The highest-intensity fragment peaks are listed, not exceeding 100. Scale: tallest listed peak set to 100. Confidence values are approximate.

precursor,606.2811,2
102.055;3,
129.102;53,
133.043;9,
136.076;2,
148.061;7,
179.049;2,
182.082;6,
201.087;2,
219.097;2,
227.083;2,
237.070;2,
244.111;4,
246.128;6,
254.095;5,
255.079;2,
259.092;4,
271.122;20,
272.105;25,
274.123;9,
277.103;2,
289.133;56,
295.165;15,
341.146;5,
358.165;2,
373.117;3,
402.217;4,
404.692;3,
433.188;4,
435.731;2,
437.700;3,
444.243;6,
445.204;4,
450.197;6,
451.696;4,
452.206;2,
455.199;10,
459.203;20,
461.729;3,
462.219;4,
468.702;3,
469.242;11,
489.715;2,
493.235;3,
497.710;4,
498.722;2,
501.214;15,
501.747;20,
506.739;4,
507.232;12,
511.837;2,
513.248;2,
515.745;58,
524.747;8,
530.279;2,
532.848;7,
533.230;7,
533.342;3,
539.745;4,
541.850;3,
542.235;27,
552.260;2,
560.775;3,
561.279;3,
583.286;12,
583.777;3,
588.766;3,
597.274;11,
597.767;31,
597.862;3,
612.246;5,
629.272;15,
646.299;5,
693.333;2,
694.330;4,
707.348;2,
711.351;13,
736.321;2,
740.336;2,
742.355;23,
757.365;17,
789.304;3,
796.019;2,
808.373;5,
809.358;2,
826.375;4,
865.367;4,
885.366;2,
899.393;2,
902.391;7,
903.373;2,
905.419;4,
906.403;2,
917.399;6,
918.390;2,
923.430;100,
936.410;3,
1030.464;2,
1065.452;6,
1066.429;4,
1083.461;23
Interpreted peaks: 182.082 is y1 +Y | 295.165 is y2 +L | 455.199 is y3 +C(+57.02) | 583.286 is y4 +K | 711.351 is y5 +Q | 826.375 is y6 +D | 923.430 is y7 +P | 462.219 is y7²⁺ | 1083.461 is y8 +C(+57.02) | 542.235 is y8²⁺ | 289.133 is b2 +KC(+57.02) | 501.214 is b4 +PD | 629.272 is b5 +Q | 757.365 is b6 +K | 917.399 is b7 +C(+57.02) | 459.203 is b7²⁺ | 515.745 is b8²⁺ +L | 694.330 is y5-NH3 | 808.373 is y6-H2O | 809.358 is y6-NH3 | 905.419 is y7-H2O | 906.403 is y7-NH3 | 1065.452 is y8-H2O | 1066.429 is y8-NH3 | 533.230 is y8-H2O²⁺ | 271.122 is b2-H2O | 272.105 is b2-NH3 | 612.246 is b5-NH3 | 740.336 is b6-NH3 | 899.393 is b7-H2O | 450.197 is b7-H2O²⁺ | 506.739 is b8-H2O²⁺ | 507.232 is b8-NH3²⁺ | 597.274 is parent-H2O²⁺ | 597.767 is parent-NH3²⁺ | 246.128 is int C(+57.02)L-CO | 274.123 is int C(+57.02)L | 341.146 is int PDQ | 373.117 is int C(+57.02)PD | 402.217 is int KC(+57.02)L | 469.242 is int PDQK | 530.279 is int QKC(+57.02)L | 742.355 is int PDQKC(+57.02)L | 133.043 is imm(C(cam)) | 136.076 is imm(Y)
Suggested sequence: KC(+57.02)PDQKC(+57.02)LY (99%)
Error: +0.2 ppm; Bond coverage: 8 of 8; Neutral mass: 1210.548 Da

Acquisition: Experimental condition: run type: standard. The fragmentation method was HCD. The peptides are synthetic standards.